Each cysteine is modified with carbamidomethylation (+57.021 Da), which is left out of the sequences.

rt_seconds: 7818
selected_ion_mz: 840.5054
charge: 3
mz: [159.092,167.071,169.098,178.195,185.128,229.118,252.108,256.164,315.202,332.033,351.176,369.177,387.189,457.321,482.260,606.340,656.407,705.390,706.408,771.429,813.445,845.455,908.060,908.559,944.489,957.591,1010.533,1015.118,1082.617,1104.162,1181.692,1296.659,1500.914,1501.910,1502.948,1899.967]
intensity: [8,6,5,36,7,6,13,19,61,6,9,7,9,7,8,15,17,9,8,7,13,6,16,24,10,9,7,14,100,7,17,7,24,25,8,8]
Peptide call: IAAVHNVPLSVLIRPLPSVLDPAK
Conf.: tentative
Measured neutral mass: 2518.494 Da
Annotation: b2 (185.128), b3 (256.164), y3 (315.202), internal-VHN (351.176), b6 (606.340), y17^2 (908.060), y17^2 isotope (908.559), y18^2 (957.591), y14-NH3 (1500.914), y14-NH3 isotope (1501.910)

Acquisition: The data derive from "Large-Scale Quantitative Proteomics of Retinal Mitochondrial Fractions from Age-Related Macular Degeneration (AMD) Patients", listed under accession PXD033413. The origin of the sample is Homo sapiens. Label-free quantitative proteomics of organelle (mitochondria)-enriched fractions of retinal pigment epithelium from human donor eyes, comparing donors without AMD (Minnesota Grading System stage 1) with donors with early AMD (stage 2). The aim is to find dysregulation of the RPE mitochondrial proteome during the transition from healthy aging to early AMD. Sample details: material: retinal pigment epithelium, organelle-enriched fraction; clinical group: early AMD (Minnesota Grading System stage 2). Digestion protease: trypsin. Note that the instrument was Orbitrap Fusion Lumos.